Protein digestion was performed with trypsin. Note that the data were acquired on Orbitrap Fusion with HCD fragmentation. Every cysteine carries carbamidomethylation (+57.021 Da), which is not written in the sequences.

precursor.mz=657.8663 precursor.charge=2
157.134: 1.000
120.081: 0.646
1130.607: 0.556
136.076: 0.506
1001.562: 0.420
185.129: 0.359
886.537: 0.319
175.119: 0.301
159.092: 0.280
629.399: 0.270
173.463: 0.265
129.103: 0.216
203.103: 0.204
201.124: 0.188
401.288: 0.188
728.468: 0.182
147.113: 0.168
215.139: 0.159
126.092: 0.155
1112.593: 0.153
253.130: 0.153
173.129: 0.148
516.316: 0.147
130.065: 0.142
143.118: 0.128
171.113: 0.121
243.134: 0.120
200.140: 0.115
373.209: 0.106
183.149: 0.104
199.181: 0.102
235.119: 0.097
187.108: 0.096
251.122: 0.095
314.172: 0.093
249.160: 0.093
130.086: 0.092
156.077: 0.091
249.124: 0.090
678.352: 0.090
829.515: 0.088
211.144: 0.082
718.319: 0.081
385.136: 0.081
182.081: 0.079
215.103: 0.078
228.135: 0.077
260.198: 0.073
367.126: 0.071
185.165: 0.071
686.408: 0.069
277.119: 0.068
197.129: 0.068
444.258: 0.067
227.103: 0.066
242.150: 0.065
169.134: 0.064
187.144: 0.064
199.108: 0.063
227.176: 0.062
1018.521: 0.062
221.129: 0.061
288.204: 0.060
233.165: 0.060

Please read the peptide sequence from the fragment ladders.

In neutral form, the 2+ precursor at m/z 657.8663 has a mass of 1313.718 Da.

The y series is read from the C-terminus and starts from water plus a proton (19.018):
y1 175.119: +156.101 = R
y2 288.204: +113.085 = L/I
y3 401.288: +113.084 = L/I
y4 516.316: +115.028 = D
y5 629.399: +113.083 = L/I
y6 728.468: +99.069 = V
y7 829.515: +101.047 = T
y8 886.537: +57.022 = G
y9 1001.562: +115.025 = D
y10 1130.607: +129.045 = E
Step from the last y ion to MH+: 184.12 = a gap that may be A + L/I (this step gives no order)

b series, reading in from the N-terminus, initial value a proton (1.007):
b2 185.129: +184.122 = a gap that may be A + L/I (this step gives no order)
b3 314.172: +129.043 = E

The steps fix <gap 184.122>EDGTVLDLLR, where a mass stands for residues that they leave open. I and L are not distinguished.

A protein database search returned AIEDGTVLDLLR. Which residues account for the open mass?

184.122 Da is AI, whose residues add up to 184.121.
The whole peptide comes to 1313.719 Da, against 1313.718 measured.

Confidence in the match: very high, 99%
Annotation: 175.119 [y1+], 288.204 [y2+], 401.288 [y3+], 516.316 [y4+], 629.399 [y5+], 728.468 [y6+], 829.515 [y7+], 886.537 [y8+], 1001.562 [y9+], 1130.607 [y10+], 185.129 [b2+], 314.172 [b3+], 1112.593 [y10-H2O+], 157.134 [a2+]